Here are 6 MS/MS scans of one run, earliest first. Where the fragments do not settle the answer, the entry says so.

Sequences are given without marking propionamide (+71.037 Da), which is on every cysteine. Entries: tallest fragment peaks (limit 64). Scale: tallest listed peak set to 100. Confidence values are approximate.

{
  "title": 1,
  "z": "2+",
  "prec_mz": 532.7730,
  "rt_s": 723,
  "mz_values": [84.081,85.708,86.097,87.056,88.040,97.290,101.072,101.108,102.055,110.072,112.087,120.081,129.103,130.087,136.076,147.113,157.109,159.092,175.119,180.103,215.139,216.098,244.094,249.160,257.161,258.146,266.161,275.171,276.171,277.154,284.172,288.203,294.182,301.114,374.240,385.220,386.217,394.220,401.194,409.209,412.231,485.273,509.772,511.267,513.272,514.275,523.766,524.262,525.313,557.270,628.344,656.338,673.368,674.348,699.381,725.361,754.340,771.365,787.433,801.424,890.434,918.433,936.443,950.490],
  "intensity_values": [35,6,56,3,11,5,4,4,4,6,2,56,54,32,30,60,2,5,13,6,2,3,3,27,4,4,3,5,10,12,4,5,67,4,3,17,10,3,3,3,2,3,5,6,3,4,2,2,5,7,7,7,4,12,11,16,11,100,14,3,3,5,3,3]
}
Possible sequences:
1) RLDGS[Formyl]VDFK, 85%
Modified residues: formylation on S5
Monoisotopic mass: 1063.5298 Da
Protein's organism: Homo sapiens
Assigned peaks:
imm. K-NH3	84.08
imm. L/I	86.10
imm. D	88.04
imm. K	101.11
imm. R-NH3	112.09
imm. F	120.08
y1-H2O	129.10
y1-NH3	130.09
y1	147.11
y2-H2O	276.17
y2-NH3	277.15
y2	294.18
b3	385.22
y3	409.21
p-H2O²⁺	523.77
p-NH3²⁺	524.26
b5	557.27
a6	628.34
b6	656.34
b7-NH3	754.34
b7	771.37
y8-H2O	890.43
b8	918.43

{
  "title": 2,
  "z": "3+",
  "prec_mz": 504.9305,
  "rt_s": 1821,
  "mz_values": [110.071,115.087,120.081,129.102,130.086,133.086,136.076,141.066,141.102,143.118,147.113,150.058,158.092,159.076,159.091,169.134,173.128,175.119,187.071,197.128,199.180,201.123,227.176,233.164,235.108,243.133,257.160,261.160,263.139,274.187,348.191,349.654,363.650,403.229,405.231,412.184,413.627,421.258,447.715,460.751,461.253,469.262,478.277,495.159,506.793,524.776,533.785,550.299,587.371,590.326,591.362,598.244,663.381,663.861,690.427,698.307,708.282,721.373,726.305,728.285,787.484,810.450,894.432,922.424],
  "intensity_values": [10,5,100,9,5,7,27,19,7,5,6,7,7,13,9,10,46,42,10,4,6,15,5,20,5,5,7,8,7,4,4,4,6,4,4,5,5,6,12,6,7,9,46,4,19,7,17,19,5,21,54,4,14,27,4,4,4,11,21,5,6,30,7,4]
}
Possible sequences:
1) ADFLEQPVLGFVR with a sodium ion in place of a proton (+21.982 Da) (unlocalised), 90%
Protein's organism: Homo sapiens
Assigned peaks:
imm. F	120.08
y1-NH3	158.09
a2	159.08
internal PV-CO	169.13
y1	175.12
b2	187.07
internal PV	197.13
internal FL-CO	233.16
y2-NH3	257.16
internal FL	261.16
y2	274.19
internal FLE[Cation:Na]	412.18
y3	421.26
y4-NH3	461.25
y4	478.28
y9-H2O²⁺	524.78
y9²⁺	533.79
y10²⁺	590.33
y5	591.36
b5	598.24
y11²⁺	663.86
y6	690.43
a6	698.31
y12²⁺	721.37
b6	726.31
y7	787.48
a8	894.43
b8	922.42

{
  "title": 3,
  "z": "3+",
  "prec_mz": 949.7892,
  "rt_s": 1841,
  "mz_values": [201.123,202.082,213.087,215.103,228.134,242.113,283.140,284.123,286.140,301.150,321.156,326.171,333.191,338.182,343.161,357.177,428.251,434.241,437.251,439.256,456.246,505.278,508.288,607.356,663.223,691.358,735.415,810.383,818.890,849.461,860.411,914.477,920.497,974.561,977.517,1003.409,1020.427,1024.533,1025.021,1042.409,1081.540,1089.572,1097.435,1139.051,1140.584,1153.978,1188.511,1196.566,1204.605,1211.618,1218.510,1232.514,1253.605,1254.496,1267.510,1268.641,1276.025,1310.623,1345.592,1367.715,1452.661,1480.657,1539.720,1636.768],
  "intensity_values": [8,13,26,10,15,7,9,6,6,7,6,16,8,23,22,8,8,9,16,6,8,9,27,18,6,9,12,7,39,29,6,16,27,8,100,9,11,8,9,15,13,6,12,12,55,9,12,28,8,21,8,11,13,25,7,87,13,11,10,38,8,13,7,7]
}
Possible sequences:
1) GAVDIDDNGYPDLIVGAYGANQVAVYR + a sodium ion in place of a proton (+21.982 Da) (site open), 90%
Protein's organism: Homo sapiens
Assigned peaks:
internal VD	215.10
b3	228.13
internal AVD	286.14
y2-NH3	321.16
y2	338.18
b4	343.16
a5	428.25
y3	437.25
b5	456.25
y4	508.29
y5	607.36
y6	735.42
y7	849.46
y17²⁺	914.48
y8	920.50
y9	977.52
b10-NH3	1003.41
b10	1020.43
y20²⁺	1081.54
y21²⁺	1139.05
y10	1140.58
y22²⁺	1196.57
y11	1211.62
b12	1254.50
y12	1268.64
y24²⁺	1310.62
y13	1367.72
a14	1452.66
b14	1480.66

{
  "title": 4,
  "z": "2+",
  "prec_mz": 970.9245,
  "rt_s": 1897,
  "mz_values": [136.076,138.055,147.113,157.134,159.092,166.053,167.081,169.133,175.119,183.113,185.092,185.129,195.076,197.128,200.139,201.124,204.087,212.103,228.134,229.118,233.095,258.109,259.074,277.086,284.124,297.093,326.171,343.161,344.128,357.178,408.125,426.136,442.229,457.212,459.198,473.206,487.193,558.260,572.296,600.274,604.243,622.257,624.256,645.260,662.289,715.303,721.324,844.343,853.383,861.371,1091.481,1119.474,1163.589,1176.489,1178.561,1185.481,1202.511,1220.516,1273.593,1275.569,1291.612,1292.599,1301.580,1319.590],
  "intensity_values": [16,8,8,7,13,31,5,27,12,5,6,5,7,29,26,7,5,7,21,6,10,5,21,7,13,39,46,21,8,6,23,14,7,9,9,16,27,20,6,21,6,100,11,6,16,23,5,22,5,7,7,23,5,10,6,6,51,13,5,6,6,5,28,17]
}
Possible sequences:
1) DSFHLDEQFTVPVEMM[Oxidation], 95%
Modified residues: oxidation on M16
Monoisotopic mass: 1939.8332 Da
Protein's organism: Homo sapiens
Assigned peaks:
y1	166.05
internal VP-CO	169.13
internal TV-H2O	183.11
internal VP	197.13
internal TV	201.12
internal LD	229.12
y2-CH4SO	233.10
internal EQ	258.11
y2	297.09
internal PVE	326.17
y3-H2O	408.13
y3	426.14
internal PVEM	457.21
a4	459.20
b4	487.19
y5-CH4SO	558.26
b5	600.27
y5-H2O	604.24
y5	622.26
b6	715.30
y6	721.32
b7	844.34
a9	1091.48
b9	1119.47
b10-H2O	1202.51
b10	1220.52
b11-H2O	1301.58
b11	1319.59

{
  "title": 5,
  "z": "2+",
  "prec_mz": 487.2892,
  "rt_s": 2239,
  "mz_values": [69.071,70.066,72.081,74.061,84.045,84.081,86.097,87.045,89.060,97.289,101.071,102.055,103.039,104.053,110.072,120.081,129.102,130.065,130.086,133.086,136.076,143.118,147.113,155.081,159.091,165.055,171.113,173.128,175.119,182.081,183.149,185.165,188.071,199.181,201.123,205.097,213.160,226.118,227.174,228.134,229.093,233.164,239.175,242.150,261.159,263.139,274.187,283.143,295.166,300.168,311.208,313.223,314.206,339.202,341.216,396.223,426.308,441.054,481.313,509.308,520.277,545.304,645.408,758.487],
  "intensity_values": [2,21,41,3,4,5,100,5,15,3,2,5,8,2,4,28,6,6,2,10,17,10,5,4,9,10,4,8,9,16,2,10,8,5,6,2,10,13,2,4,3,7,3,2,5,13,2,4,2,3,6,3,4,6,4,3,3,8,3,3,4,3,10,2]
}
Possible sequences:
1) GLLGLPGALY, 70%
Assigned peaks:
imm. P	70.07
imm. L/I	86.10
imm. Y	136.08
a2	143.12
b2	171.11
y1	182.08
internal PGA	226.12
internal GAL	242.15
y2	295.17
a4	313.22
internal LPGA	339.20
b4	341.22
y5	520.28

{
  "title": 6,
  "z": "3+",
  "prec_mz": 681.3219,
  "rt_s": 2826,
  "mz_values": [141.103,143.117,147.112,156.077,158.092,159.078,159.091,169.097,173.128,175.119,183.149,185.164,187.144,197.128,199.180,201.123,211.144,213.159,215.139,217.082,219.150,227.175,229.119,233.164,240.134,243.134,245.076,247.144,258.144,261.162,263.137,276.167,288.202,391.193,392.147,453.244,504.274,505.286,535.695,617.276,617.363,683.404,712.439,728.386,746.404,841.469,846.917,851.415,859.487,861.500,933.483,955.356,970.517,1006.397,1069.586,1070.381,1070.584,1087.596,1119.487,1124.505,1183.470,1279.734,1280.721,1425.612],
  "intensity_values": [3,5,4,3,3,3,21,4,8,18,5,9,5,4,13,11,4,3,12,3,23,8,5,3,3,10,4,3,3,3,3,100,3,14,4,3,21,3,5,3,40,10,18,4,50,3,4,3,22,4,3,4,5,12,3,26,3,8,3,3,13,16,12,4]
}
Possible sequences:
1) DGLNEM[Oxidation]WADLLELIDTR + a sodium ion in place of a proton (+21.982 Da) (site open), 90%
Protein's organism: Homo sapiens
Assigned peaks:
y1-NH3	158.09
imm. W	159.09
y1	175.12
internal LL-CO	199.18
internal DL-CO	201.12
internal LE-CO	215.14
internal DT	217.08
internal LL	227.18
internal DL	229.12
internal LE	243.13
y2	276.17
y3	391.19
y4	504.27
y5	617.36
y6-H2O	728.39
y6	746.40
y7-H2O	841.47
y7	859.49
b8	955.36
y9-H2O	1069.59
b9	1070.38
y9-NH3	1070.58
y9	1087.60
b10	1183.47
b12	1425.61

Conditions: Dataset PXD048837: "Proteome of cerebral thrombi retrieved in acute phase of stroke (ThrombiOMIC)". Species sampled: Homo sapiens. Sample conditions: material: cerebral thrombus; clinical group: acute ischemic stroke with large vessel occlusion; treatment: mechanical thrombectomy; extract: gel portion 130-40 kDa, in-gel tryptic digest. The protease used was trypsin. The fragmentation method was HCD, and the measurements were made on Q Exactive.